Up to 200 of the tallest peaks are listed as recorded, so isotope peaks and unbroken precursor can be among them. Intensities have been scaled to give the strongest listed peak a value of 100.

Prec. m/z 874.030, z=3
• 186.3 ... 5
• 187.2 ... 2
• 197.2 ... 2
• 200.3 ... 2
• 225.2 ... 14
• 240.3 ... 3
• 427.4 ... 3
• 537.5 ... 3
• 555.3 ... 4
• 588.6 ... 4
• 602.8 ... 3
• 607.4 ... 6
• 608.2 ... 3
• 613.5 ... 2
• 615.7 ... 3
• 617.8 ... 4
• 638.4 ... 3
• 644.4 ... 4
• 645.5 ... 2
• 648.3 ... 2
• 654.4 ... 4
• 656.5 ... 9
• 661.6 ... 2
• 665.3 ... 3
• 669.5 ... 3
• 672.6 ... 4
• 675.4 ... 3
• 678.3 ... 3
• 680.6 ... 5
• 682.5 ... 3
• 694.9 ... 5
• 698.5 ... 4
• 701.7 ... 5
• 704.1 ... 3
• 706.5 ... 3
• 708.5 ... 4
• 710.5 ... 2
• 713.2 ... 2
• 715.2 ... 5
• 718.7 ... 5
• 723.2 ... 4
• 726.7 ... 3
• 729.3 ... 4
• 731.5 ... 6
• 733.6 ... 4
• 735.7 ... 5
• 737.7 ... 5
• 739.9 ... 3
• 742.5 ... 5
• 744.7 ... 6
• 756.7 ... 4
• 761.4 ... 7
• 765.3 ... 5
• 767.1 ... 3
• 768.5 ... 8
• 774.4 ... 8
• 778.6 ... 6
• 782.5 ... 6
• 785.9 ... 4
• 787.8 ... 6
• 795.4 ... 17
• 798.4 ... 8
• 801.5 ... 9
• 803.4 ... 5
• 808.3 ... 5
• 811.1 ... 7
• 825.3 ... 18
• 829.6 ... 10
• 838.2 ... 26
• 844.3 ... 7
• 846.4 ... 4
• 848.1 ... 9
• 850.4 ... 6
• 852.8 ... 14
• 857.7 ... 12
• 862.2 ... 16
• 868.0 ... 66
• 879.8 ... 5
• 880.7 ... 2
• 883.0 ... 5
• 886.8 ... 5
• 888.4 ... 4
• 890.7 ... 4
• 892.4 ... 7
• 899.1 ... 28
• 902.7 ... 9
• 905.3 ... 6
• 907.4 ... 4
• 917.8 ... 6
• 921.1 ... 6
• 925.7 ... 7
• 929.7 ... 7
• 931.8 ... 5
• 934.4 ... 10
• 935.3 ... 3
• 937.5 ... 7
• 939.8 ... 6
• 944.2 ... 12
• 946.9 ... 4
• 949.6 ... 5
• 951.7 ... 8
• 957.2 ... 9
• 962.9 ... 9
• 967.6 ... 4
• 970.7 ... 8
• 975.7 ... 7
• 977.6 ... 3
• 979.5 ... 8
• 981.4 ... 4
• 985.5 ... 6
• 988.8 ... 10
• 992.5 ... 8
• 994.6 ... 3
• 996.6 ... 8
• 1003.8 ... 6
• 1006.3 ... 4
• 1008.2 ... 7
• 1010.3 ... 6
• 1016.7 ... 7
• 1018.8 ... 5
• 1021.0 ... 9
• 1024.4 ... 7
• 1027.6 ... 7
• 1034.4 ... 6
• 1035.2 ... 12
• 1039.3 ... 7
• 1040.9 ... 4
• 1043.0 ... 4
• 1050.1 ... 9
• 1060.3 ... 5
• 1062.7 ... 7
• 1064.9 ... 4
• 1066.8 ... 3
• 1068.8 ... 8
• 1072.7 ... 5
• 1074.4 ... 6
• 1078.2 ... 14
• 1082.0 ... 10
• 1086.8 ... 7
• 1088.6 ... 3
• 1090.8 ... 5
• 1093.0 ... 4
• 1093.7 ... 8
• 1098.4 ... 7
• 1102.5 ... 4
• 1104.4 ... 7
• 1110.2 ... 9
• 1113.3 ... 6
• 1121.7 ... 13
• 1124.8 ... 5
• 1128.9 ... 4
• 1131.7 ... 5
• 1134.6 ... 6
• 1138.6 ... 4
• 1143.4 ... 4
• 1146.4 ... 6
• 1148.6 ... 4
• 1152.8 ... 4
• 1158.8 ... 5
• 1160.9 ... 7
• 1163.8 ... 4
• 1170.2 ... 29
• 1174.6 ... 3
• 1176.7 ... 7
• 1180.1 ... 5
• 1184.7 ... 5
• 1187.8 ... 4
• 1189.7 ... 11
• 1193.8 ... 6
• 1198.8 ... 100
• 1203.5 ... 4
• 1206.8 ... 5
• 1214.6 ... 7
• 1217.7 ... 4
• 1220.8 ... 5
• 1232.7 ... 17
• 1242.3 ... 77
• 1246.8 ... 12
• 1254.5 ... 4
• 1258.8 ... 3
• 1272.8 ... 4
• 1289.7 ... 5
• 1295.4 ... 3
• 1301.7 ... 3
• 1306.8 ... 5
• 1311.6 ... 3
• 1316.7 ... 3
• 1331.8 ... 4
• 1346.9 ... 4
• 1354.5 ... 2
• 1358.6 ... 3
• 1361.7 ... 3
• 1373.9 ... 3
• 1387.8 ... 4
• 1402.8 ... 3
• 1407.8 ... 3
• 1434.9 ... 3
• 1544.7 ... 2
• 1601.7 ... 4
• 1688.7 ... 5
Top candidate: HSGPSSYTVGTMSDRFDC(cam)HYC(cam)R
Probability: 99%
Mods: carbamidomethylation on C18 and carbamidomethylation on C21
Backbone bonds with an ion: 9 of 21
Protein match: Four and a half LIM domains protein 1 (FHL1, A0A6J0V5X6)
Position in protein: 6-27
Marked peaks: 795.4 (y5), 852.8 (y13^2+), 902.7 (y14^2+), 1078.2 (y17^2+), 1121.7 (y18^2+), 1170.2 (y19^2+), 1198.8 (y20^2+), 1242.3 (y21^2+), 225.2 (b2), 1074.4 (b11), 1068.8 (y17-18^2+), 1189.7 (y20-18^2+), 868.0 (parent-18^3+)

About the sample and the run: This sample is of Pogona vitticeps origin. enzyme=trypsin. Instrument = Orbitrap Fusion Lumos. Fragments were measured at unit resolution, so match them within 0.5 m/z.